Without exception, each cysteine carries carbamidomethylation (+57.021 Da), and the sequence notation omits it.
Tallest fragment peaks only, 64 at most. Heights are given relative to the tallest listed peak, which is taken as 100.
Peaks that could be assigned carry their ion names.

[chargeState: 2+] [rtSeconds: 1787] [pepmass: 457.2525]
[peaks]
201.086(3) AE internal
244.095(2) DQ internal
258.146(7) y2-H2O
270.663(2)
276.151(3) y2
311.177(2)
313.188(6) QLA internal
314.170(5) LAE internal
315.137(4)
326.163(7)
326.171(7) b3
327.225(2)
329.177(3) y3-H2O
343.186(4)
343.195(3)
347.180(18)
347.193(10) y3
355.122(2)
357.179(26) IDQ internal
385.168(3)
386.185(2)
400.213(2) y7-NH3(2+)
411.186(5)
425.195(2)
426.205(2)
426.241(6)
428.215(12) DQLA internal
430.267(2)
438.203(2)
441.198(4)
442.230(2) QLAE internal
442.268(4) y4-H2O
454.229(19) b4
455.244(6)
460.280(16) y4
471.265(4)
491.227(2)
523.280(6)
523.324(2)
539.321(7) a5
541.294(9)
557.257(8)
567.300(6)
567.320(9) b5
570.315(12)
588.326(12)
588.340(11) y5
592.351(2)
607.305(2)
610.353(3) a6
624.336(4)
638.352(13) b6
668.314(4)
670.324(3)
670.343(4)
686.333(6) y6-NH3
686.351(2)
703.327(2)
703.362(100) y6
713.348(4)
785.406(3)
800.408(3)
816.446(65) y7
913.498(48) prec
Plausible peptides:
* PIDQLAEK (prob. 99%)
Formula: C40H68N10O14
Theoretical neutral mass: 912.4916 Da
Error: -1.3 ppm
Share of listed intensity explained: 70%
Cleavages seen: 6 of 7
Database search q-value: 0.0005
From protein: Citrate synthase (CCNA_01983, A0A0H3C985)
Location: 72-79
Termini: one end was not made by the enzyme
Order not fixed by the main ion series: E7-K8

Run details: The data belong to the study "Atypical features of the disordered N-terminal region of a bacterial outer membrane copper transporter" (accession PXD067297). Species of origin: Caulobacter vibrioides NA1000. Sample conditions: strain: NA1000; medium: PYE. Peptides were generated by digestion with trypsin. Instrument for these spectra: timsTOF Pro.